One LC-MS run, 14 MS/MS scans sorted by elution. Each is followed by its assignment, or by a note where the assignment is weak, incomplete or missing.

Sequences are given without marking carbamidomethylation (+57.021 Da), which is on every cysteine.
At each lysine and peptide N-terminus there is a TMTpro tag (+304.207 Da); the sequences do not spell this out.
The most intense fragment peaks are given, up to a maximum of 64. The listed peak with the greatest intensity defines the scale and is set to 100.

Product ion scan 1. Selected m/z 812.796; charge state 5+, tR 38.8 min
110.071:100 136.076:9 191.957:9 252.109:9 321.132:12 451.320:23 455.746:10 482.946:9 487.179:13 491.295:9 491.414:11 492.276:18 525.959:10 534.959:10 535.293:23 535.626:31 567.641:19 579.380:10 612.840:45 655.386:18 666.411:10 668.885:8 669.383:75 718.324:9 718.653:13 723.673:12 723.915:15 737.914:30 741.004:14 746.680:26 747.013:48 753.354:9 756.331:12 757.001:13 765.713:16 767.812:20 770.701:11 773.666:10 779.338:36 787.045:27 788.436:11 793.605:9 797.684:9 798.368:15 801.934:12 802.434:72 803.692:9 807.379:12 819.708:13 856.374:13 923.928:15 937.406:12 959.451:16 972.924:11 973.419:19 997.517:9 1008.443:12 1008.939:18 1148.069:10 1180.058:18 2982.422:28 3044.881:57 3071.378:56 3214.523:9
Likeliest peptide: EKDENLHEPPSSDDM[+15.9949]KS[+79.9663]DDESSQK (confidence 0.30); else EKDENLHEPPSS[+79.9663]DDM[+15.9949]KSDDESSQK (confidence 0.30); else EKDENLHEPPS[+79.9663]SDDM[+15.9949]KSDDESSQK (confidence 0.30)
The site of the modification is ambiguous.
Matched peaks (best match): 110.071 is Imm-H, 669.383 is b6++, 802.434 is b8++, 612.840 is b5++, 535.626 is b8+++ M+1, 737.914 is b7++, 451.320 is y1, 535.293 is b8+++, 567.641 is b9+++, 1180.058 is y16-H3PO4++, 492.276 is b7+++, 819.708 is y16+++, 666.411 is y3, 579.380 is y2, 491.295 is b3++, 997.517 is y6

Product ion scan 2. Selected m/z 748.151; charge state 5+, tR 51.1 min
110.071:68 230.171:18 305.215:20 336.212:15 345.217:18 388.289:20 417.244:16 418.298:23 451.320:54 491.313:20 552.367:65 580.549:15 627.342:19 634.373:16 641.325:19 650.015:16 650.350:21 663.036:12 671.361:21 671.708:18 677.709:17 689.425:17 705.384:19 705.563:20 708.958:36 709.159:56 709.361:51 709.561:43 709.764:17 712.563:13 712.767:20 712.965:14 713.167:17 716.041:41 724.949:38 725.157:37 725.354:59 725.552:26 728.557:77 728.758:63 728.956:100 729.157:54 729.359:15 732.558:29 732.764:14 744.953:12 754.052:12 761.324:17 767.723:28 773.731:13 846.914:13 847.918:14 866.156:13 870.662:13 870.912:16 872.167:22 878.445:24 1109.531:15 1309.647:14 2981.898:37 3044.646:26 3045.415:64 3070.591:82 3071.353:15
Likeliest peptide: ISEDESSGLSHKS[+79.9663]GS[+79.9663]GEMTSEGSHTK (confidence 0.35); else ISEDESSGLSHKSGS[+79.9663]GEMTS[+79.9663]EGSHTK (confidence 0.10); else ISEDESSGLSHKS[+79.9663]GSGEMTS[+79.9663]EGSHTK (confidence 0.10); else ISEDESSGLSHKSGS[+79.9663]GEMT[+79.9663]SEGSHTK (confidence 0.10)
The site of the modification is ambiguous.
Matched peaks (best match): 728.956 is precursor-H3PO4^5 M+2, 728.557 is precursor-H3PO4^5, 110.071 is Imm-H, 552.367 is y2, 728.758 is precursor-H3PO4^5 M+1, 725.354 is y11-H2O++, 451.320 is y1, 729.157 is precursor-H3PO4^5 M+3, 878.445 is b5, 418.298 is b1, 305.215 is cleaved tag, 641.325 is y9++, 345.217 is y3++, 689.425 is y3, 417.244 is y5++, 634.373 is b3, 1109.531 is b8, 336.212 is y3-H2O++, 1309.647 is b10

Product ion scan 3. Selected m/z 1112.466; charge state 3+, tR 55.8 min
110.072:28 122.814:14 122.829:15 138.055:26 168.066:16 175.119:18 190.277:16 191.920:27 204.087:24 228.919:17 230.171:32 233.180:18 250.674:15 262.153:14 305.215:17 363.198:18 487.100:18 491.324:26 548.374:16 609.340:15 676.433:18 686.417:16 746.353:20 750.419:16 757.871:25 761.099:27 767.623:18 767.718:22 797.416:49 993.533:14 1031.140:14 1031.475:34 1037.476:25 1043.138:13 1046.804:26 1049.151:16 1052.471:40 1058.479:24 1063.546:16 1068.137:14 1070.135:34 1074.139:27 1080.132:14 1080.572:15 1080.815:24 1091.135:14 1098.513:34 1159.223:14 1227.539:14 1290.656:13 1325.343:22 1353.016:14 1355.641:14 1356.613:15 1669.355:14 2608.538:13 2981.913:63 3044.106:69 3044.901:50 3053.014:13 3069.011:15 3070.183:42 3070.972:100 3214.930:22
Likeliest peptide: M[+15.9949]GGAITAASCNHSS[+79.9663]SM[+15.9949]EEGEDSTFVTSR (confidence 0.35); else M[+15.9949]GGAITAASCNHS[+79.9663]SSM[+15.9949]EEGEDSTFVTSR (confidence 0.25); else M[+15.9949]GGAITAASCNHSSS[+79.9663]M[+15.9949]EEGEDSTFVTSR (confidence 0.25)
The site of the modification is ambiguous.
Matched peaks (best match): 797.416 is y7, 1098.513 is y10, 110.072 is Imm-H, 746.353 is b12++, 363.198 is y3, 175.119 is y1, 305.215 is cleaved tag, 686.417 is b5-CH4SO, 750.419 is b5, 1080.572 is b9, 1356.613 is y12, 609.340 is y5, 993.533 is b8, 262.153 is y2, 1091.135 is precursor-CH4SO+++, 1227.539 is y11, 1290.656 is b11-CH4SO

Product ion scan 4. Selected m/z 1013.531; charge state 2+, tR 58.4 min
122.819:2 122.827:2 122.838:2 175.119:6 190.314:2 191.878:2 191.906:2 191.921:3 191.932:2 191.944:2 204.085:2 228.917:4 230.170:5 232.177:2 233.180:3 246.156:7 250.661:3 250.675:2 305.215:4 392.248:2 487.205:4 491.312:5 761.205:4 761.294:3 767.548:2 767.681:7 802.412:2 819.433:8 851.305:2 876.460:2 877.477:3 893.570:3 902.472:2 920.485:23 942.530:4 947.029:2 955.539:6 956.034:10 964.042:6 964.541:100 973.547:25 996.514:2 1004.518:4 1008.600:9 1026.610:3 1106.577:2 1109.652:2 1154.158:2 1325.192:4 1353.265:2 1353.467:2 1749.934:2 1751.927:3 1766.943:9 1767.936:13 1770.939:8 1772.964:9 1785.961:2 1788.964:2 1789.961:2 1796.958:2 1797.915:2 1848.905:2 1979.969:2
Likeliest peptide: SKS[+79.9663]DTPYLAEAR (confidence 0.90); else S[+79.9663]KSDTPYLAEAR (confidence 0.05)
The site of the modification is ambiguous.
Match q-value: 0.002
Matched peaks (best match): 964.541 is precursor-H3PO4++, 973.547 is b3-H2O, 920.485 is y8, 1008.600 is b4-H3PO4, 819.433 is y7, 246.156 is y2, 175.119 is y1, 305.215 is cleaved tag, 1004.518 is precursor-H2O++, 893.570 is b3-H3PO4, 902.472 is y8-H2O, 1106.577 is b4, 1109.652 is b5-H3PO4, 392.248 is b1, 802.412 is y7-NH3

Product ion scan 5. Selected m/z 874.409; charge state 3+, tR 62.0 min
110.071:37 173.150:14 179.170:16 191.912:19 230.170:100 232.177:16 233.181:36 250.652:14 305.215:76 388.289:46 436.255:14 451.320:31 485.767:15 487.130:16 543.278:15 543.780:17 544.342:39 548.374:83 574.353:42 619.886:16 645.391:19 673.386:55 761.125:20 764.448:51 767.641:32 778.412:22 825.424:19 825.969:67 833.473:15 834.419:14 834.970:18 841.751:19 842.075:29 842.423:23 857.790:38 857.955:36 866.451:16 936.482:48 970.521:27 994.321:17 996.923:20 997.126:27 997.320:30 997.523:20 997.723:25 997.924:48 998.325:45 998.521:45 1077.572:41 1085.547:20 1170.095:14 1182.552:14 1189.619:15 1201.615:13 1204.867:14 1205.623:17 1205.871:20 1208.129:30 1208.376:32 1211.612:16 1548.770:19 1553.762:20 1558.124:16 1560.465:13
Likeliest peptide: MQVDSAPCCLSHS[+79.9663]PESK (confidence 0.90)
Matched peaks: 305.215 is cleaved tag, 764.448 is y4, 936.482 is b6, 110.071 is Imm-H, 451.320 is y1, 970.521 is y6-H3PO4, 778.412 is b4, 841.751 is precursor-H3PO4+++, 833.473 is y5-H3PO4, 485.767 is y6-H3PO4++, 436.255 is b1

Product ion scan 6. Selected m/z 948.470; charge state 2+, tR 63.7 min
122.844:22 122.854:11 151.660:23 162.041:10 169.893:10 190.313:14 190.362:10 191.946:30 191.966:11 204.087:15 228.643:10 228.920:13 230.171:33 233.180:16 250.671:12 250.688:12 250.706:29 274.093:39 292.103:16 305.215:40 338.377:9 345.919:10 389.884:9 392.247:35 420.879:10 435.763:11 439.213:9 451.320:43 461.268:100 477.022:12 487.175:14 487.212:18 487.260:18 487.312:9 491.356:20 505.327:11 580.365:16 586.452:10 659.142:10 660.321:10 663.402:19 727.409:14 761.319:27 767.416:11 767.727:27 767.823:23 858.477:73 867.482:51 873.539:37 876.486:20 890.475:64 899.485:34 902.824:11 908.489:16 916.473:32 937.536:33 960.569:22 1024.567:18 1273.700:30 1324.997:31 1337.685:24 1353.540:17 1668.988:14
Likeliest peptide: SS[+79.9663]PSESPLM[+15.9949]EK (confidence 0.98)
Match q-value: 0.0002
Matched peaks: 461.268 is b2-H3PO4, 451.320 is y1, 305.215 is cleaved tag, 873.539 is y5-CH4SO, 392.247 is b1, 899.485 is precursor-H3PO4++, 937.536 is y5, 916.473 is precursor-CH4SO++, 1273.700 is y9-CH4SO, 1337.685 is y9, 960.569 is y6-CH4SO, 663.402 is y3-CH4SO, 1024.567 is y6, 580.365 is y2

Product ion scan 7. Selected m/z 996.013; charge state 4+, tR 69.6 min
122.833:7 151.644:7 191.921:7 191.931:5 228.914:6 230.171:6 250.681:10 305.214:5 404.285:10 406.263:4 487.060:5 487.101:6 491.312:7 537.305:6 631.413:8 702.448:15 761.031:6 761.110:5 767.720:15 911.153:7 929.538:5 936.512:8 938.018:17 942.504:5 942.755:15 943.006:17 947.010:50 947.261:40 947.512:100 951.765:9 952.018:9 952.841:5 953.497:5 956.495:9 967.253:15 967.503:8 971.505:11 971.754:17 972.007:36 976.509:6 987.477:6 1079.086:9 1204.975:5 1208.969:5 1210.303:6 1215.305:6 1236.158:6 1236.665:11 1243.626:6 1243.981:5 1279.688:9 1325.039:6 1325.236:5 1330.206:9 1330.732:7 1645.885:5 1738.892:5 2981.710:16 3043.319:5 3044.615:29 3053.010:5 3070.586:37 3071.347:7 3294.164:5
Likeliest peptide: VGGLAS[+79.9663]GTGS[+79.9663]ATSGGTVGEQSRPGAQEQLATKPR (confidence 0.25); else VGGLASGT[+79.9663]GS[+79.9663]ATSGGTVGEQSRPGAQEQLATKPR (confidence 0.10); else VGGLAS[+79.9663]GTGSAT[+79.9663]SGGTVGEQSRPGAQEQLATKPR (confidence 0.10)
The site of the modification is ambiguous.
Matched peaks (best match): 972.007 is precursor-H3PO4++++ M+2, 971.754 is precursor-H3PO4++++ M+1, 702.448 is b5, 971.505 is precursor-H3PO4++++, 1236.665 is y21++ M+1, 404.285 is b1, 1330.206 is y23++, 1279.688 is y22++, 1079.086 is y17++, 631.413 is b4, 1236.158 is y21++, 929.538 is b8-H3PO4, 305.214 is cleaved tag

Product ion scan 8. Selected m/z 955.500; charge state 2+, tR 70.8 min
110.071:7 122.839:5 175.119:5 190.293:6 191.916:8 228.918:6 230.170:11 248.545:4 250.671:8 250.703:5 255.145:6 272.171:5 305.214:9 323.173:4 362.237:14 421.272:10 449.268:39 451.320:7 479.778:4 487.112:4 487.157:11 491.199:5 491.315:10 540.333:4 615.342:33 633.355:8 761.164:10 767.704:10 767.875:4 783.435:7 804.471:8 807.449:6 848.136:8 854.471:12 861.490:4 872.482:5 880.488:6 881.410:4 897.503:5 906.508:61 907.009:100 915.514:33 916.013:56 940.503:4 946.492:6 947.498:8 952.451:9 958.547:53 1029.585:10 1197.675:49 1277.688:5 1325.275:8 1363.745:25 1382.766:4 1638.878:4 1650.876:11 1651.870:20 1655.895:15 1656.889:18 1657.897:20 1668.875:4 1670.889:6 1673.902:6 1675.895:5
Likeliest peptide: GSPS[+79.9663]PAAPGPPAGPLPR (confidence 0.99)
Matched peaks: 907.009 is precursor-H3PO4++ M+1, 906.508 is precursor-H3PO4++, 958.547 is y10, 1197.675 is y13, 449.268 is b2, 615.342 is b4-H3PO4, 1363.745 is y15-H3PO4, 362.237 is b1, 854.471 is b7-H3PO4, 421.272 is a2, 1029.585 is y11, 305.214 is cleaved tag, 952.451 is b7, 804.471 is y8, 783.435 is b6-H3PO4, 946.492 is precursor-H2O++, 255.145 is y2-NH3, 272.171 is y2, 175.119 is y1, 881.410 is b6, 323.173 is int. APGP, 479.778 is y10++, 861.490 is y9

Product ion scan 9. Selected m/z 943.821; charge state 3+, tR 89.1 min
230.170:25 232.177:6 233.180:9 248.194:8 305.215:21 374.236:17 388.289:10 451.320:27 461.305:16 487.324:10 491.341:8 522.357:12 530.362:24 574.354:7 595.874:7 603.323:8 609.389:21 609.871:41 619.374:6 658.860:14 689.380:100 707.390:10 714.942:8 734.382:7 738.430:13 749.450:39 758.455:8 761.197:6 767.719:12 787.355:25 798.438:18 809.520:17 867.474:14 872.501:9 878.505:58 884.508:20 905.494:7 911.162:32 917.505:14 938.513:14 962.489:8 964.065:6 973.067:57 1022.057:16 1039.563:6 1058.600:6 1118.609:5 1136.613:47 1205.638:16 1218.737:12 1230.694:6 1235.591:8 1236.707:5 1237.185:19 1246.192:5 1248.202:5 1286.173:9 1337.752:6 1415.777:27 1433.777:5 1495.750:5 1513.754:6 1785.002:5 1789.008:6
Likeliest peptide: S[+79.9663]LSDPKPLS[+79.9663]PTAEESAK (confidence 0.98)
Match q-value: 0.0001
Matched peaks: 689.380 is b4-H3PO4, 973.067 is y13-H3PO4++, 1136.613 is y8, 609.871 is b6-H3PO4++, 911.162 is precursor-H3PO4+++, 451.320 is y1, 1415.777 is y11-H3PO4, 787.355 is b4, 530.362 is int. PK, 609.389 is y3, 305.215 is cleaved tag, 798.438 is b9-H3PO4++, 1022.057 is y13++, 1205.638 is y9-H3PO4, 867.474 is y5, 938.513 is y6, 658.860 is b6++, 738.430 is y4, 1218.737 is b6-H3PO4, 522.357 is y2, 487.324 is b2-H3PO4, 707.390 is b7++, 714.942 is b8-H3PO4++, 603.323 is y9-H3PO4++, 574.354 is b3-H3PO4, 1513.754 is y11, 1039.563 is y7, 1495.750 is y11-H2O, 1118.609 is y8-H2O

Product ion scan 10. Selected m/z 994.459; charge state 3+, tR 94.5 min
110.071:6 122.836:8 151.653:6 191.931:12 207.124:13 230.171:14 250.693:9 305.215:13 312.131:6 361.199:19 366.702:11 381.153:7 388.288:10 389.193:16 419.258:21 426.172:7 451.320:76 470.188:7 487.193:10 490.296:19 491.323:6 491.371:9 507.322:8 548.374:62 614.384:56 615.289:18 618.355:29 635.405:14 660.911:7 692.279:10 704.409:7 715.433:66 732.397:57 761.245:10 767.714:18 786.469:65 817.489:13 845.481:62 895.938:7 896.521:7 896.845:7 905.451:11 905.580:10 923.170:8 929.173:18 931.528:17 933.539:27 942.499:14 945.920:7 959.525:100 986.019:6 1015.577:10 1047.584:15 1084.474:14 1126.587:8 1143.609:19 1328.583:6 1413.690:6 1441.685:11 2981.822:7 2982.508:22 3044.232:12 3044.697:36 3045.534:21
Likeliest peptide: NAQNINPSSS[+79.9663]QNS[+79.9663]QNFATYK (confidence 0.45); else NAQNINPSS[+79.9663]S[+79.9663]QNSQNFATYK (confidence 0.30); else NAQNINPSS[+79.9663]SQNS[+79.9663]QNFATYK (confidence 0.25)
The site of the modification is ambiguous.
Matched peaks (best match): 959.525 is b6, 451.320 is y1, 715.433 is y3, 786.469 is y4, 845.481 is b5, 732.397 is b4, 614.384 is y2, 618.355 is b3, 933.539 is y5, 419.258 is b1, 490.296 is b2, 1143.609 is b8, 931.528 is a6, 1047.584 is y6, 942.499 is b6-NH3, 305.215 is cleaved tag, 817.489 is a5, 1126.587 is b8-NH3

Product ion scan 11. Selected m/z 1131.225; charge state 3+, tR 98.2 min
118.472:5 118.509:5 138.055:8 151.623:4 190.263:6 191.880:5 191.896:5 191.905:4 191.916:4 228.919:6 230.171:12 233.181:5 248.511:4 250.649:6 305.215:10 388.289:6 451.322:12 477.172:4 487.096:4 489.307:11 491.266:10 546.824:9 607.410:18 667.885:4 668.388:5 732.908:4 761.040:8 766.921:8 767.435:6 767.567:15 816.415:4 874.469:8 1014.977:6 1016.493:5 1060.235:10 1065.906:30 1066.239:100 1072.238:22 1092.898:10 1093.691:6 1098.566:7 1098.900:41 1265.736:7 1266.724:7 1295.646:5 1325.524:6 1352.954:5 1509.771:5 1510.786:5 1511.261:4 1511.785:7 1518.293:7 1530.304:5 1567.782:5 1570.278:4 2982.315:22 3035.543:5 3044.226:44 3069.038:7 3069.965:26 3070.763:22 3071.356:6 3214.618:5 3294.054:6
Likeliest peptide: NKLEGDS[+79.9663]DVDS[+79.9663]ELEDRVDGVK (confidence 0.90)
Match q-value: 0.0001
Matched peaks: 607.410 is y3, 451.322 is y1, 489.307 is y6++, 305.215 is cleaved tag, 546.824 is y7++, 766.921 is y11-H3PO4++, 1098.566 is precursor-H3PO4+++, 1265.736 is b6, 1014.977 is y15-H3PO4++, 1093.691 is b4, 668.388 is y9++ M+1, 667.885 is y9++

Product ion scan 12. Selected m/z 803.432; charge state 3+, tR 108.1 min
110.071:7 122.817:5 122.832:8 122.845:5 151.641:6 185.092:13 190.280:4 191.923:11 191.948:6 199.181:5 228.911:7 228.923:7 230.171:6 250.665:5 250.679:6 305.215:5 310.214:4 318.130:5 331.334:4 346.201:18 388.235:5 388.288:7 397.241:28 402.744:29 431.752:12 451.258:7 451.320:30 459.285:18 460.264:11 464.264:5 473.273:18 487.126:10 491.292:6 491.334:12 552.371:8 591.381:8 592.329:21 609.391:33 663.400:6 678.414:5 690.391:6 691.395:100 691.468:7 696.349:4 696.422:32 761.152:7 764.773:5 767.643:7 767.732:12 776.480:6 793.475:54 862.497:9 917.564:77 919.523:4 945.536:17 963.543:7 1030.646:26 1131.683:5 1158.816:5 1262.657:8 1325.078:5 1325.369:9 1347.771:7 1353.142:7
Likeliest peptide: GTEVIIITTDTS[+79.9663]PSGTK (confidence 0.98)
Matched peaks: 691.395 is b4, 917.564 is b6, 793.475 is y5, 609.391 is y3, 696.422 is y4, 451.320 is y1, 397.241 is y5++, 1030.646 is b7, 592.329 is b3, 185.092 is int. PS, 431.752 is y6-H3PO4++, 862.497 is y6-H3PO4, 552.371 is y2, 591.381 is y3-H2O, 963.543 is y7-H3PO4, 1347.771 is b10, 663.400 is a4, 388.235 is y5-H2O++, 318.130 is int. TTD, 305.215 is cleaved tag, 678.414 is y4-H2O

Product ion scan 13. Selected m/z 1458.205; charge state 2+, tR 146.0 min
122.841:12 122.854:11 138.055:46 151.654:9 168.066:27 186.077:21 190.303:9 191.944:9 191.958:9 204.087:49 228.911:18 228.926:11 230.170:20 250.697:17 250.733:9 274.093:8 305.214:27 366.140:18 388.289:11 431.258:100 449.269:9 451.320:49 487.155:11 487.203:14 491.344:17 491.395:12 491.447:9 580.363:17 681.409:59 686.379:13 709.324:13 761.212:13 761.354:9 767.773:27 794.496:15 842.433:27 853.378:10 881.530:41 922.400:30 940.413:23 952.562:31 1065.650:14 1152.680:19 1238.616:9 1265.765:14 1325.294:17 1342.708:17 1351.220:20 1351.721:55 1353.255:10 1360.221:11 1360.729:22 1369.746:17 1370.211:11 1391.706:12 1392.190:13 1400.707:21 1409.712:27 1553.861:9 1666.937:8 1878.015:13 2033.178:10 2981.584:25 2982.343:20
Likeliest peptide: GS[+79.9663]PTGSS[+79.9663]PNNASELSLASLTEK (confidence 0.65); else GS[+79.9663]PTGS[+79.9663]SPNNASELSLASLTEK (confidence 0.25)
The site of the modification is ambiguous.
Matched peaks (best match): 431.258 is b2-H3PO4, 681.409 is y3, 451.320 is y1, 881.530 is y5, 952.562 is y6, 305.214 is cleaved tag, 940.413 is b7-H3PO4, 1152.680 is y8, 580.363 is y2, 794.496 is y4, 1065.650 is y7, 1265.765 is y9, 686.379 is b5-H3PO4, 1878.015 is y15, 709.324 is b4-H2O, 853.378 is b6-H2O

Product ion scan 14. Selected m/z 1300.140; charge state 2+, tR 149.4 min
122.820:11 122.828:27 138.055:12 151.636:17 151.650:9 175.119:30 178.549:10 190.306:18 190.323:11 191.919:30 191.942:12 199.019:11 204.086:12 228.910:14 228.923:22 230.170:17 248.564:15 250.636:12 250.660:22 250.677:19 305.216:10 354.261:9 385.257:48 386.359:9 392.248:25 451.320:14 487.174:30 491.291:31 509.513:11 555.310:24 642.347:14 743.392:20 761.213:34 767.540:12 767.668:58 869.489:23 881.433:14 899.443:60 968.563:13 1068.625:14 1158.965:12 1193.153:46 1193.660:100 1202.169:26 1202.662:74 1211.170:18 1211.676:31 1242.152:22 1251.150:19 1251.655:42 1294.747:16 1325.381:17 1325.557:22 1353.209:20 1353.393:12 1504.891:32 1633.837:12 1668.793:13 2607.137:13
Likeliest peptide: SYSTSS[+79.9663]PINIVVSSAGLS[+79.9663]PIR (confidence 0.65); else SYSTS[+79.9663]SPINIVVSSAGLS[+79.9663]PIR (confidence 0.15); else SYSTSS[+79.9663]PINIVVSS[+79.9663]AGLSPIR (confidence 0.05); else SYSTSS[+79.9663]PINIVVS[+79.9663]SAGLSPIR (confidence 0.05)
The site of the modification is ambiguous.
Matched peaks (best match): 899.443 is b6-H3PO4, 385.257 is y3, 1251.655 is precursor-H3PO4++ M+1, 1504.891 is y15-H3PO4, 175.119 is y1, 392.248 is b1, 555.310 is b2, 869.489 is y9-H3PO4, 743.392 is b4, 1251.150 is precursor-H3PO4++, 1294.747 is y13-H3PO4, 642.347 is b3, 968.563 is y10-H3PO4, 305.216 is cleaved tag

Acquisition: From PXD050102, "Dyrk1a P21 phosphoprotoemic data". This one is from Mus musculus. The study characterises knock-in mice carrying a human autism-linked Dyrk1a frameshift mutation (I48K) and tests whether early chronic lithium treatment rescues their phenotypes. Whole-brain phospho-proteomes were compared between wild-type and mutant mice, vehicle- or lithium-treated, at postnatal day 21. Only two fraction runs are deposited, so each run likely holds several conditions. Whole brains snap-frozen, trypsin-digested, fractionated by solid-phase extraction; phosphopeptides enriched by site-specific antibody immunoaffinity (protein A beads); LC-MS/MS on Orbitrap Fusion. Conditions of this sample: material: whole brain; time: postnatal day 21; extract: phosphopeptide immunoaffinity enrichment. The sample was digested using trypsin. Acquired on Orbitrap Fusion with HCD.